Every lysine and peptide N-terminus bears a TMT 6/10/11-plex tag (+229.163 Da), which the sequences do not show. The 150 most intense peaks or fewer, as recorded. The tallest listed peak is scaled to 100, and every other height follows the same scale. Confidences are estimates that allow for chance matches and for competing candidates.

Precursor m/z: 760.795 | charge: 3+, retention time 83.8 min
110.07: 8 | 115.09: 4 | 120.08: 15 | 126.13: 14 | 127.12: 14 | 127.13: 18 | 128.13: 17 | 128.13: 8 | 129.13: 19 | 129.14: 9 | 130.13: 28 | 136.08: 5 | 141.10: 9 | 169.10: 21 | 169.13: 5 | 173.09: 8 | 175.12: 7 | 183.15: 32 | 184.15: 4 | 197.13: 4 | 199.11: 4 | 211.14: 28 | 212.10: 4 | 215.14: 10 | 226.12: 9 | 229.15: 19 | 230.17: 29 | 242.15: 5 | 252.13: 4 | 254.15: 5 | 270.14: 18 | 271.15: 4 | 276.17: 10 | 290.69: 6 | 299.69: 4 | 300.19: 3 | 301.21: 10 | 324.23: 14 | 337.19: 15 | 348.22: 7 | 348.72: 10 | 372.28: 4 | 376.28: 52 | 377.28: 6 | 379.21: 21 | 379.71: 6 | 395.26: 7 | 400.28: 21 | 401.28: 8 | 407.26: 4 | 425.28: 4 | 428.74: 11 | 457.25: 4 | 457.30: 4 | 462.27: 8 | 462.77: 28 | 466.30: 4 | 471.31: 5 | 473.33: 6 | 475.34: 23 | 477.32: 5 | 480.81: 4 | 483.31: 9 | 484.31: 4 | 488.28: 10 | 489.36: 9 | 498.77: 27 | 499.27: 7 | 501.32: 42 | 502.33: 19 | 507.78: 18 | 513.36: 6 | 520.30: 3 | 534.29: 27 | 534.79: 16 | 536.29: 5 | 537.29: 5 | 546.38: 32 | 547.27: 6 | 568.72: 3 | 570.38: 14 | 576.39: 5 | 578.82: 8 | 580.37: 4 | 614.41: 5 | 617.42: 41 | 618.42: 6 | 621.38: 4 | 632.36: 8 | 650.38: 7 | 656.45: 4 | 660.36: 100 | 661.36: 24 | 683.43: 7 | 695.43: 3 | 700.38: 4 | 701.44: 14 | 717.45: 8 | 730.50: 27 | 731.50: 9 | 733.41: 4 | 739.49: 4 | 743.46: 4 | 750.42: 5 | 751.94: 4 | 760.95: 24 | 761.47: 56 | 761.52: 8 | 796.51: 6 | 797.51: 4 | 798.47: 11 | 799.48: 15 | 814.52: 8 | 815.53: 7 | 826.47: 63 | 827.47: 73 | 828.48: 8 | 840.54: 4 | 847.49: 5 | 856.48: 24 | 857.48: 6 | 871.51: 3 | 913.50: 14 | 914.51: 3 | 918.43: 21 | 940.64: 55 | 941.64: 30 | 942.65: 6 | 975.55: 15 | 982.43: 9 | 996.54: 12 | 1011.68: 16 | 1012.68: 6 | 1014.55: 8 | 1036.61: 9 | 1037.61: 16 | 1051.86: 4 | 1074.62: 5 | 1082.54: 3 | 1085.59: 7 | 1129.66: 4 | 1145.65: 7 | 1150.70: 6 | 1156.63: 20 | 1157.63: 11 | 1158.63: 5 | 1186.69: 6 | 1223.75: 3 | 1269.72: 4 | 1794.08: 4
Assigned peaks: y1 +K = 376.28 | y2 +V = 475.34 | y3 +A = 546.38 | y4 +A = 617.42 | y5 +I = 730.50 | y7 +PI = 940.64 | y8 +A = 1011.68 | b3 +EMG = 547.27 | b4 +L = 660.36 | b6 +PV = 856.48 | b7 +G = 913.50 | b8 +T = 1014.55 | b9 +A = 1085.59 | b10 +A = 1156.63 | b11 +I = 1269.72 | b8-H2O = 996.54 | a4 = 632.36 | a6 = 828.48 | internal AAV = 242.15 | internal PVG = 254.15 | internal PII = 324.23 | internal IAPI = 395.26 | internal PIIAA = 466.30 | whole tag = 230.17 | reporter ion = 126.13 | reporter ion = 127.12 | reporter ion = 127.13 | reporter ion = 128.13 | reporter ion = 128.13 | reporter ion = 129.13 | reporter ion = 129.14 | reporter ion = 130.13 | y1 13C = 377.28 | y4 13C = 618.42 | b4 13C = 661.36 | y5 13C = 731.50 | b6 13C = 857.48 | b7 13C = 914.51 | y7 13C = 941.64 | y7 13C2 = 942.65 | y8 13C = 1012.68 | b10 13C = 1157.63 | b10 13C2 = 1158.63
Interpretation: EMGLPVGTAAIAPIIAAVK
Chance of being right: 0.99
Modified residues: only the fixed ones
Formula: C99[13C]8H184N22[15N]2O27S
Calculated monoisotopic mass: 2279.3693 Da
Backbone bonds with an ion: 14 of 18
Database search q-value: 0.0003
Protein: Zinc phosphodiesterase ELAC protein 2 (ELAC2, Q9BQ52)
Protein positions: 261-279
Taxon: Homo sapiens
Observed mass: 2279.363 Da
Order taken from the database: E1-G3, P5-V6, P13-I14

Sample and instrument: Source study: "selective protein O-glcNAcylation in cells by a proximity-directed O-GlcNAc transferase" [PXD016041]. Source species: Homo sapiens. TMT-labelled desalted peptides; nanoAcquity C18 trap and BEH C18 column, 120 min acetonitrile gradient; Orbitrap Fusion, HCD top-20 with oxonium-ion-triggered EThcD. The protease here was trypsin. Instrument: LTQ Orbitrap, HCD.